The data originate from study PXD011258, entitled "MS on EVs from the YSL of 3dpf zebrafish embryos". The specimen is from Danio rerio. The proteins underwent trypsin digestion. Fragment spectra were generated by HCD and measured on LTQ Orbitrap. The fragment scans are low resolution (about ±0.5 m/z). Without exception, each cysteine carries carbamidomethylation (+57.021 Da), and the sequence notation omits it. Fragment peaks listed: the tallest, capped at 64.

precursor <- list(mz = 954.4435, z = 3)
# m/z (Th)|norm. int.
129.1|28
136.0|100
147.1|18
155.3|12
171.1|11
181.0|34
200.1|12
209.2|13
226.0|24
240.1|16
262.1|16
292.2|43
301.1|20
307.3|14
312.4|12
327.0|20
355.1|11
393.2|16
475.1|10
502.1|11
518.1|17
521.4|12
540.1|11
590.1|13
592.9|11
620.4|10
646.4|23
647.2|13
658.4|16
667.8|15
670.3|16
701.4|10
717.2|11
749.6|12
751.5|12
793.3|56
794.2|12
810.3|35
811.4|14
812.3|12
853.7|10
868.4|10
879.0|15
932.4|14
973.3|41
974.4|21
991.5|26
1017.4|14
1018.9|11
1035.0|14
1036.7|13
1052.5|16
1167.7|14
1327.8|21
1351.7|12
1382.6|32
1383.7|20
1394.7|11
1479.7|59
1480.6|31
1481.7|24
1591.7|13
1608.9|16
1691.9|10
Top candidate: [+26.0157]-HQPQEFPTYVEPTNDEICEAFRK, moderate
Neutral mass: 2860.309 Da
Fragment matches:
imm Y: 136.0
y12 or b12: 1479.7
b6: 793.3
b2: 292.2
y6: 810.3
y11 or b11: 1382.6
y1-H2O: 129.1
b8: 991.5
b5: 646.4
y1: 147.1
y16^3+: 658.4
y8: 1052.5
y6 iso1: 811.4
y17^2+: 1035.0
y13-NH3: 1591.7
b5 iso1: 647.2
y4: 521.4
b6 iso1: 794.2